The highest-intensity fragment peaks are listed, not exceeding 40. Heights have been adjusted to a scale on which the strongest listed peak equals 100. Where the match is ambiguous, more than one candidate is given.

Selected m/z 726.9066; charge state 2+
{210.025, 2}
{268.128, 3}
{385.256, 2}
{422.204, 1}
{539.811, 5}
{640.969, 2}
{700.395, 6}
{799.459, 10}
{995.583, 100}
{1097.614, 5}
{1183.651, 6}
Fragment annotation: {"y3 +LPR": 385.256, "y6 +TVD": 700.395, "y7 +V": 799.459, "y9 +PV": 995.583, "y11 +ST": 1183.651, "y10-H2O²⁺": 539.811}
Peptide call: TAPSTPVVTVDLPR
Conf.: 90%
PTMs: none | Calculated mass: 1451.7984 Da | Error: +0.2 ppm | Order taken from the database: T1-P3, S4-T5, P6-V7, T9-D11, L12-R14

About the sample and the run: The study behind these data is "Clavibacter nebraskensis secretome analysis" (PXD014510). The sample under study is from Clavibacter nebraskensis NCPPB 2581. Conditions of this sample: material: bacterial secretome; strain: DOAB232 (weakly aggressive); medium: tomato xylem sap (non-host). Digestion of the proteins employed trypsin. Mass spectrometer: Q Exactive.